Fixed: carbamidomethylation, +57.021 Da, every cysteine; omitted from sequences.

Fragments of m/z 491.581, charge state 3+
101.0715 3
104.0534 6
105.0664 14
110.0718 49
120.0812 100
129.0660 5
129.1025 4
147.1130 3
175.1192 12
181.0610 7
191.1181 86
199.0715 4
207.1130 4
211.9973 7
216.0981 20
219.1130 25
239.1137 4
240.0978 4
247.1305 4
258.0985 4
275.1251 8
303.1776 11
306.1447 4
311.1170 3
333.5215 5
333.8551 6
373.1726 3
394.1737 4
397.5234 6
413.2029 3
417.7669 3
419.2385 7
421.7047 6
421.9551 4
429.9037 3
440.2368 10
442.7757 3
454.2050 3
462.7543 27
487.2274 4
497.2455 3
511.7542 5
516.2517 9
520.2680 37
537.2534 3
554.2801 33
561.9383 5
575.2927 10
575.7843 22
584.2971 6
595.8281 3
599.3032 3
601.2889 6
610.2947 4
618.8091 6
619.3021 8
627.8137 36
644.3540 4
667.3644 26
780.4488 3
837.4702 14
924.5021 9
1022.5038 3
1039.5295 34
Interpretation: AFSQN(deam)SGLINHQR [near certain, 99%]
Modified residues: deamidation on N5; Molecular formula: C62H97N21O21; Theoretical neutral mass: 1471.7168 Da; Intensity explained: 79%; Order not shown by the fragments: A1-F2
Annotation: y1 +R (175.1192), y2 +Q (303.1776), y3 +H (440.2368), y4 +N (554.2801), y5 +I (667.3644), y6 +L (780.4488), y7 +G (837.4702), y7²⁺ (419.2385), y8 +S (924.5021), y8²⁺ (462.7543), y9 +N(deam) (1039.5295), y9²⁺ (520.2680), y10²⁺ +Q (584.2971), y11²⁺ +S (627.8137), b2 +AF (219.1130), b3 +S (306.1447), y4-NH3 (537.2534), y9-NH3 (1022.5038), y9-NH3²⁺ (511.7542), y10-H2O²⁺ (575.2927), y10-NH3²⁺ (575.7843), y11-H2O²⁺ (618.8091), y11-NH3²⁺ (619.3021), a2 (191.1181), SQ internal (216.0981), N(deam)SGL internal (373.1726), imm. Q (101.0715), imm. H (110.0718), imm. F (120.0812)

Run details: Sample species: Homo sapiens. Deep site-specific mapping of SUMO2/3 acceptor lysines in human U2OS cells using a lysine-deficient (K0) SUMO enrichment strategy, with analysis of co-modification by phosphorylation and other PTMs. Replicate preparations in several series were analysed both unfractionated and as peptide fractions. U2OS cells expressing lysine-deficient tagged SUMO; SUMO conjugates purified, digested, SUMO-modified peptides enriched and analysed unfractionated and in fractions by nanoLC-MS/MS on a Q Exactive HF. Sample details: strain: U2OS; material: cells; method: Q Exactive HF; fraction: F5. Cleavage enzyme: trypsin. Precursor fragmentation: HCD.